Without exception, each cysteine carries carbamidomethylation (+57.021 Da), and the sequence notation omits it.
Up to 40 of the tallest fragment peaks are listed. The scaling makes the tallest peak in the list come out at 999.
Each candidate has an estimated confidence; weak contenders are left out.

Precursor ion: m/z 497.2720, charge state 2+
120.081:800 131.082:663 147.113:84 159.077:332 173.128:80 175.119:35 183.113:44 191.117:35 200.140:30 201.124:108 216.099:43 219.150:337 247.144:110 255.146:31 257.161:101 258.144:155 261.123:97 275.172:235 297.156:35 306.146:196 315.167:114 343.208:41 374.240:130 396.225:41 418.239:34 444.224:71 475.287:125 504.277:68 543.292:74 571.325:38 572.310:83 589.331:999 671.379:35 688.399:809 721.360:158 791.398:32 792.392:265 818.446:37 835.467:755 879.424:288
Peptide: SAFVNTVQK
Est. probability: 0.99
Mods: none
Monoisotopic mass: 992.5291 Da
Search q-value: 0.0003
Protein: Malate dehydrogenase (LOC113497832, A0A7E5VZ65)
Organism: Trichoplusia ni
Measured neutral mass: 992.529 Da
Annotation: immonium F at 120.081 | a(2)+ at 131.082 | y(1)+ at 147.113 | b(2)+ at 159.077 | int TV-CO at 173.128 | int TV-H2O at 183.113 | int TV at 201.124 | int NT at 216.099 | int FV-CO at 219.150 | int FV at 247.144 | y(2)-H2O+ at 257.161 | y(2)-NH3+ at 258.144 | y(2)+ at 275.172 | int VNT-H2O at 297.156 | b(3)+ at 306.146 | int VNT at 315.167 | y(3)+ at 374.240 | y(7)++ at 418.239 | y(4)+ at 475.287 | y(5)-H2O+ at 571.325 | y(5)-NH3+ at 572.310 | y(5)+ at 589.331 | y(6)-NH3+ at 671.379 | y(6)+ at 688.399 | y(7)-NH3+ at 818.446 | y(7)+ at 835.467

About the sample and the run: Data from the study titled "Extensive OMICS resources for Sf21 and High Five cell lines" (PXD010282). Species listed for the study: Spodoptera frugiperda and Trichoplusia ni. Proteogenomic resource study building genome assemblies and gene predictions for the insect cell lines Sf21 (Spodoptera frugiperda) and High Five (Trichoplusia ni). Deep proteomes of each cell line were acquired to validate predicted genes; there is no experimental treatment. Recorded for this sample: strain: High Five; material: cells; extract: tryptic peptides, high pH reversed-phase prefractionated; method: MaxQuant Andromeda peak list, HCD FTMS. Protease: trypsin. Processing: isotope clusters collapsed and converted to charge 1; other peaks left as measured.